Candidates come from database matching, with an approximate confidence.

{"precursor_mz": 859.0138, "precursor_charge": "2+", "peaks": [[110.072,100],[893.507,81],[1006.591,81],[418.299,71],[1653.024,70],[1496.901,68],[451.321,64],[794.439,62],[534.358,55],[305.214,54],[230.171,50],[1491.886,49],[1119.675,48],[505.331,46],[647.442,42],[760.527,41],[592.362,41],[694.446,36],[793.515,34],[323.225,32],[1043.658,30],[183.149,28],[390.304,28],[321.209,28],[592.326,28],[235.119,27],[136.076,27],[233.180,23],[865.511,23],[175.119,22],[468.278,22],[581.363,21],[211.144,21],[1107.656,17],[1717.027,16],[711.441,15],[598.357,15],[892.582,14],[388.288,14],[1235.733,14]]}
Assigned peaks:
| m/z | ion |
|---|---|
| 451.321 | y1 +K(tmtpro) |
| 598.357 | y2 +M(ox) |
| 711.441 | y3 +L |
| 418.299 | b1 +(tmtpro)-L |
| 505.331 | b2 +S |
| 592.362 | b3 +S |
| 794.439 | b4 +W(ox) |
| 893.507 | b5 +V |
| 1006.591 | b6 +L |
| 1119.675 | b7 +L |
| 534.358 | y2-CH4SO |
| 647.442 | y3-CH4SO |
| 760.527 | y4-CH4SO |
| 1235.733 | y8-CH4SO |
| 390.304 | a1 |
| 865.511 | a5 |
| 1717.027 | prec |
| 305.214 | tag ion |
Best hit: (tmtpro)-LSSW(ox)VLLM(ox)K(tmtpro)
How sure: 0.90
Mods: a TMTpro tag on the N-terminus, oxidation on W4, oxidation on M8 and a TMTpro tag on K9 | Intensity explained: 51% | Taxon: Homo sapiens | Measured neutral mass: 1716.013 Da

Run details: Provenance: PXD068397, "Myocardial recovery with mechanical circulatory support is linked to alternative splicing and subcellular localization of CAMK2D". The sample was sourced from Homo sapiens. Proteolysis was carried out with trypsin. Measurements were performed with Q Exactive HF-X as the instrument. Fragment m/z values are singly charged equivalents where a charge could be assigned, and as recorded otherwise.